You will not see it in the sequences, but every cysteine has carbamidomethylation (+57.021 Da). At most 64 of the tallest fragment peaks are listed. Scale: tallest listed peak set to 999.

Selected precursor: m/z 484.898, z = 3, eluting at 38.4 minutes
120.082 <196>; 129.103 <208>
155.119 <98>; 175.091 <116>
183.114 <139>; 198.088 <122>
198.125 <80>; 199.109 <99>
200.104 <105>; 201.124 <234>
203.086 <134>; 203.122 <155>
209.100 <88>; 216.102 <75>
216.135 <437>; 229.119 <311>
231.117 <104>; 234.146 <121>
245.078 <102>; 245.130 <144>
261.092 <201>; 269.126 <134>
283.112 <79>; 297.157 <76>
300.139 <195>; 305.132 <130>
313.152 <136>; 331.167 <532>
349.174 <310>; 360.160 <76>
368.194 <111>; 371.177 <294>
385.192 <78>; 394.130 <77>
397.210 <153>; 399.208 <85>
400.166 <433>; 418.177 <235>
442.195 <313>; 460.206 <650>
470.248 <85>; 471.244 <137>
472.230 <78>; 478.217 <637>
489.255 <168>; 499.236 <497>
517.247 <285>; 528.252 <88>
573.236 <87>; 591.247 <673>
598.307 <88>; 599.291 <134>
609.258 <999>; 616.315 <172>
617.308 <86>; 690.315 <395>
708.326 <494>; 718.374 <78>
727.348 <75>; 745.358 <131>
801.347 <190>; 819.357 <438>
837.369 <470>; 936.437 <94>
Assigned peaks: 234.146 is y2 +SK, 349.174 is y3 +D, 175.091 is y3(2+), 478.217 is y4 +E, 609.258 is y5 +M, 305.132 is y5(2+), 708.326 is y6 +V, 837.369 is y7 +E, 936.437 is y8 +V, 203.086 is b2 +MA, 418.177 is b4 +QS, 517.247 is b5 +V, 616.315 is b6 +V, 745.358 is b7 +E, 129.103 is y1-18, 216.135 is y2-18, 331.167 is y3-18, 460.206 is y4-18, 591.247 is y5-18, 690.315 is y6-18, 819.357 is y7-18, 400.166 is b4-18, 499.236 is b5-18, 598.307 is b6-18, 599.291 is b6-17, 727.348 is b7-18, 489.255 is a5, 200.104 is internal AQ, 201.124 is internal VE-28, 203.122 is internal VM-28, 229.119 is internal VE, 231.117 is internal VM, 245.078 is internal ED, 261.092 is internal ME, 360.160 is internal EVM
Best hit: MAQSVVEVMEDSK (99%)
Modifications: none; From protein: V-type proton ATPase subunit C 2 (ATP6V1C2, Q8NEY4); Position in protein: 71-83; Taxon: Homo sapiens; Neutral mass: 1451.672 Da; Residues the ladder does not order: M1-A2, Q3-S4, S12-K13

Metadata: Sample source (organism): Homo sapiens. Protease: trypsin. Precursors were fragmented using HCD.